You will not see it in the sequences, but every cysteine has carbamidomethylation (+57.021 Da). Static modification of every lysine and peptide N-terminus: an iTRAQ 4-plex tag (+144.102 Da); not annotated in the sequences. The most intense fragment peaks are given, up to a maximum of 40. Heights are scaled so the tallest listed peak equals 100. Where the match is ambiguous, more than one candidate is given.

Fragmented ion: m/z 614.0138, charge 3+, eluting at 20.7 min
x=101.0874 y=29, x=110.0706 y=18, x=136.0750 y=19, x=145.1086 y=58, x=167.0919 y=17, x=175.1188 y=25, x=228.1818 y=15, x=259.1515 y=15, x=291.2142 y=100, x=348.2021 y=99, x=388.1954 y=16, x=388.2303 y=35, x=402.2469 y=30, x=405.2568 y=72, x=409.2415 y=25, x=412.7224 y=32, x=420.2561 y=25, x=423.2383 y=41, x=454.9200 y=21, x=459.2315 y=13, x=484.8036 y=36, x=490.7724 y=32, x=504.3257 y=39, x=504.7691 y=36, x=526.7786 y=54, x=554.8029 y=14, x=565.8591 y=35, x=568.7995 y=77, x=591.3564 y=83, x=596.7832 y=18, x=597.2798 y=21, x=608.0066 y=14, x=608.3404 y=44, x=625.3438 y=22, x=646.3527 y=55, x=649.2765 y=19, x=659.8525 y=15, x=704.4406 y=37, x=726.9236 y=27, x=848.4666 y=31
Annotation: 291.2142 -> y1+ | 405.2568 -> y2+ | 504.3257 -> y3+ | 591.3564 -> y4+ | 704.4406 -> y5+ | 726.9236 -> y10++ | 259.1515 -> b1+ | 388.1954 -> b2+ | 459.2315 -> b3+ | 423.2383 -> b5++ | 504.7691 -> b6++ | 568.7995 -> b7++ | 625.3438 -> b8++ | 388.2303 -> y2-NH3+ | 659.8525 -> b9-H2O++ | 608.0066 -> precursor-H2O+++ | 608.3404 -> precursor-NH3+++ | 136.0750 -> imm. Y | 145.1086 -> cleaved tag
Proposed peptide: NEANKYQISVNK
Match probability: 0.99
Chemical formula: C72[13C]9H134N21[15N]3O24
Monoisotopic mass: 1839.0216 Da
Precursor mass error: -1.1 ppm
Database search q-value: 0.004
Protein: Fibrinogen beta chain (FGB, P02675)
Location: 363-374
Organism: Homo sapiens
Neutral mass: 1839.020 Da
Residues whose order the peaks leave open: N4-K5

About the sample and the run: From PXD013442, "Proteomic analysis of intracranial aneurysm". Organism: Homo sapiens. Sample details: material: brain vessel tissue; groups in itraq mix: control and three intracranial aneurysm subgroups (pooled). The proteins were cleaved with trypsin. Spectra were recorded on LTQ Orbitrap using HCD fragmentation.